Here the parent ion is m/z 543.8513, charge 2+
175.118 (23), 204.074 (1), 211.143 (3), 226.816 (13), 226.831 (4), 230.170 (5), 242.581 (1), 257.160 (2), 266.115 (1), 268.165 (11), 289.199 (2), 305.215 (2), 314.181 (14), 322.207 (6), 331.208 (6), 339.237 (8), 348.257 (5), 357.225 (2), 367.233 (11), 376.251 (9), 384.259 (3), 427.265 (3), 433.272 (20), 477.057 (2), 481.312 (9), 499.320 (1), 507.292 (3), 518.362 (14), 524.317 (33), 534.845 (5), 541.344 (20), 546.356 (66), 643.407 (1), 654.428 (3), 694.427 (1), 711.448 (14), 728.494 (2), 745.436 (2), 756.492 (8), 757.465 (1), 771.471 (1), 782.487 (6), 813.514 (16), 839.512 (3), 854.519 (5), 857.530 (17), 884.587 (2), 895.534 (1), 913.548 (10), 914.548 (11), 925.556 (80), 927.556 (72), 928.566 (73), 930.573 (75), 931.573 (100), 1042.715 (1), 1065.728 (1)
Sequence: (tmtpro)-AGIPLGVR [0.99]
PTMs: a TMTpro tag on the N-terminus
Chemical formula: C43[13C]7H88N12[15N]2O12
Backbone bonds with an ion: 7 of 7
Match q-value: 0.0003
Protein match: Large ribosomal subunit protein uL5 (rplE, Q6MJ25)
Assigned peaks: 546.356 (b3), 524.317 (y5-NH3), 175.118 (y1), 433.272 (b2), 541.344 (y5), 813.514 (b6), 518.362 (a3), 711.448 (y7), 314.181 (y3-NH3), 367.233 (internal PLGV), 268.165 (internal GIP), 376.251 (b1), 756.492 (b5), 331.208 (y3), 348.257 (a1), 534.845 (precursor-H2O^2+), 427.265 (y4-NH3), 654.428 (y6), 257.160 (y2-NH3), 305.215 (cleaved tag), 728.494 (a5), 643.407 (b4), 694.427 (y7-NH3)

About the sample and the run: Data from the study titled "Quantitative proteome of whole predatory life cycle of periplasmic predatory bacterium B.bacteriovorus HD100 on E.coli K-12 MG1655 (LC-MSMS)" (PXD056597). The analysed material came from Bdellovibrio bacteriovorus HD100. The sample: strain: HD100 and K-12 MG1655; material: cell pellet; genotype: wild type; medium: Ca/HEPES buffer. Digestion of the proteins employed trypsin. Analysis was carried out on Orbitrap Fusion Lumos.